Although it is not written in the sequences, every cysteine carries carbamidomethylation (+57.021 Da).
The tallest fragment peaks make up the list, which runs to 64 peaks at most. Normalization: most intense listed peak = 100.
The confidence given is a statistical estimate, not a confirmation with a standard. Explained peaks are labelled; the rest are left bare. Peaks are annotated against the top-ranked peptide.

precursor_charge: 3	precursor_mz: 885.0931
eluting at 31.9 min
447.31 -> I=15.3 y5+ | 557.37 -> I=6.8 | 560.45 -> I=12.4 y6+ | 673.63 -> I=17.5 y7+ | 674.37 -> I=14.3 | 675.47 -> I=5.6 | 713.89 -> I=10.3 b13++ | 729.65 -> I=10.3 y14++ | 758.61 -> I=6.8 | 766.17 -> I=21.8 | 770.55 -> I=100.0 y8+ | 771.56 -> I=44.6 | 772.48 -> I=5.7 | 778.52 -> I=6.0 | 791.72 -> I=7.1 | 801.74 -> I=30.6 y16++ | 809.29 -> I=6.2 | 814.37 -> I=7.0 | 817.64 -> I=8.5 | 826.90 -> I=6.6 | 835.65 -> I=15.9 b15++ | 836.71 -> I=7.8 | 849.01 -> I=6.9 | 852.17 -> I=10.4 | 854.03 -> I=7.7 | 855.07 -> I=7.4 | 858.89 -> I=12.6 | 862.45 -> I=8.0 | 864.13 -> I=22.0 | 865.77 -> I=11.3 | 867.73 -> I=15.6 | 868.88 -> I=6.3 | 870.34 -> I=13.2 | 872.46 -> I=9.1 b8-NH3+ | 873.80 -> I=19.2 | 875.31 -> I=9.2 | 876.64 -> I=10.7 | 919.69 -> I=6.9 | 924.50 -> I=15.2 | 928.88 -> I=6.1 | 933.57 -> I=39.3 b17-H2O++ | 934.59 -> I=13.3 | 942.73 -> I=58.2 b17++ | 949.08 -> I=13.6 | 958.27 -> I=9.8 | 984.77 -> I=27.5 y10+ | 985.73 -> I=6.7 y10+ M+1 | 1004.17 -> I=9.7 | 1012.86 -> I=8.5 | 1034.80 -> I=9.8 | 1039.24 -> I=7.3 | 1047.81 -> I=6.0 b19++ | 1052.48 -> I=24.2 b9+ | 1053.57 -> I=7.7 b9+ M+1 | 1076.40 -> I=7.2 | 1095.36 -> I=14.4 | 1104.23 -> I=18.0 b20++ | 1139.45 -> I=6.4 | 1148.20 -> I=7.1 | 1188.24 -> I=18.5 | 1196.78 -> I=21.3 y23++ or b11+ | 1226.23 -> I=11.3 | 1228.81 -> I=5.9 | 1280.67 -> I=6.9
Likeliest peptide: TCGDKLDVYSGN(deam)DDQTLPILSVGGK
ID confidence: 0.55
Not ruled out: TCGDKLDVYSGNDDQ(deam)TLPILSVGGK (prob. 0.20)
These differ only in where the modification sits.
Precursor neutral mass: 2652.257 Da

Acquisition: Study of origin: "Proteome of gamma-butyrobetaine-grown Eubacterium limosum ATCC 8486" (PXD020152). Source organism: Eubacterium limosum. The sample: strain: ATCC 8486; genome: CP019962.1; material: cells; treatment: gamma-butyrobetaine as growth substrate; dose: 50 mM; medium: defined anaerobic low salt medium. The proteins were cleaved with trypsin. Run on Orbitrap Fusion. Expect fragment mass errors of up to 0.5 m/z.